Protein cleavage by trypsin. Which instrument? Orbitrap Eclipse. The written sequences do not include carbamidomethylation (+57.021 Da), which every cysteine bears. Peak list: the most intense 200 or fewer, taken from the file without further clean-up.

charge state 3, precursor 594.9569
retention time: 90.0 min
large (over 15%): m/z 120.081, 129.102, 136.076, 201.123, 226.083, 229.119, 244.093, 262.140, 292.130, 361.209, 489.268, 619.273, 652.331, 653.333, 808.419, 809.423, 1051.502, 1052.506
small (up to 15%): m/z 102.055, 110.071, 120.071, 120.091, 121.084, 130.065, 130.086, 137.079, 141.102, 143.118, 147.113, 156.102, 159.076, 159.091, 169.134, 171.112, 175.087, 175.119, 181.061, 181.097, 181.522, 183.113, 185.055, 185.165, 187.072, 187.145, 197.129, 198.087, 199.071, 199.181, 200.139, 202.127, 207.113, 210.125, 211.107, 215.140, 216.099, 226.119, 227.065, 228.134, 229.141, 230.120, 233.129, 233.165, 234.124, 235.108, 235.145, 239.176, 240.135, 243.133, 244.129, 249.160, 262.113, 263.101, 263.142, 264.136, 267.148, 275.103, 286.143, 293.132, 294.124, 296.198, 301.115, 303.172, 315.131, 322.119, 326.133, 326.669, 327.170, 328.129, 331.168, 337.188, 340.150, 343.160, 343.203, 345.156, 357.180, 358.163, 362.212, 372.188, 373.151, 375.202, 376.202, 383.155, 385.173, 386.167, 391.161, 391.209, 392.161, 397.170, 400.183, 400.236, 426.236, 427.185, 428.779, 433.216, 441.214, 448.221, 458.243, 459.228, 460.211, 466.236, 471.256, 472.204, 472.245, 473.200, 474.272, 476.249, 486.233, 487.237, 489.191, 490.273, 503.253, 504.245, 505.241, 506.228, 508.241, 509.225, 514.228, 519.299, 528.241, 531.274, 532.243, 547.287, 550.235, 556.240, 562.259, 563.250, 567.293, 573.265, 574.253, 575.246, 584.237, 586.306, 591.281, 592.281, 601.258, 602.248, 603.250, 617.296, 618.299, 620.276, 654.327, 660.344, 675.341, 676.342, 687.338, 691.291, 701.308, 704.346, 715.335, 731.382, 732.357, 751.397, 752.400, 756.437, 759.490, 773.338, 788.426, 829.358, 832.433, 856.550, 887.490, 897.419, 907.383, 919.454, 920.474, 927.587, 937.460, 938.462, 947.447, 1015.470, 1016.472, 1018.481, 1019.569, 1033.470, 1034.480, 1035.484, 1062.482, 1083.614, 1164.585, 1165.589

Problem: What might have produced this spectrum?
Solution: DIENFINEGVYQVDK
P(correct): 99%
Lower-ranked matches: -

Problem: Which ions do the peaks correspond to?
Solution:
- y1, 147.113
- y2, 262.140
- y3, 361.209
- y4, 489.268
- y5, 652.331
- y5^2+, 326.669
- y6, 751.397
- y7, 808.419
- y8, 937.460
- y9, 1051.502
- y10, 1164.585
- b2, 229.119
- b3, 358.163
- b4, 472.204
- b5, 619.273
- b6, 732.357
- y1-H2O, 129.102
- y1-NH3, 130.086
- y2-H2O, 244.129
- y4-H2O, 471.256
- y4-NH3, 472.245
- y8-H2O, 919.454
- y9-NH3, 1034.480
- y12-H2O^2+, 704.346
- b2-H2O, 211.107
- b3-H2O, 340.150
- b5-H2O, 601.258
- b5-NH3, 602.248
- b6-NH3, 715.335
- a2, 201.123
- a5, 591.281
- internal IN-CO, 200.139
- internal IE-CO, 215.140
- internal EN-CO, 216.099
- internal EN-H2O, 226.083
- internal IN, 228.134
- internal VY-CO, 235.145
- internal IE, 243.133
- internal EN, 244.093
- internal VY, 263.142
- internal YQ-CO, 264.136
- internal EGV, 286.143
- internal YQ, 292.130
- internal NEG, 301.115
- internal QVD, 343.160
- internal IEN, 357.180
- internal ENF-H2O, 373.151
- internal NFI, 375.202
- internal ENF, 391.161
- internal NEGV, 400.183
- internal GVYQ, 448.221
- internal IENF, 504.245
- internal YQVD, 506.228
- Imm-E, 102.055
- Imm-F, 120.081
- Imm-Y, 136.076
- Imm-F isotope, 121.084
- Imm-Y isotope, 137.079
- a2 isotope, 202.127
- b2 isotope, 230.120
- internal YQ isotope, 293.132
- y3 isotope, 362.212
- internal NFI isotope, 376.202
- internal ENF isotope, 392.161
- y4 isotope, 490.273
- a5 isotope, 592.281
- b5-NH3 isotope, 603.250
- b5 isotope, 620.276
- y5 isotope, 653.333
- y6 isotope, 752.400
- y7 isotope, 809.423
- y8 isotope, 938.462
- y9-NH3 isotope, 1035.484
- y9 isotope, 1052.506
- y10 isotope, 1165.589
Probably co-isolated: DAQASDIPVVLIENSGR/3 at m/z 595.31, with y1 175.119, b2 187.072, b3 315.131, b4 386.167, y4 433.216, b5 473.200, y5 562.259, y6 675.341, b7 701.308, y7 788.426, y8 887.490, y10 1083.614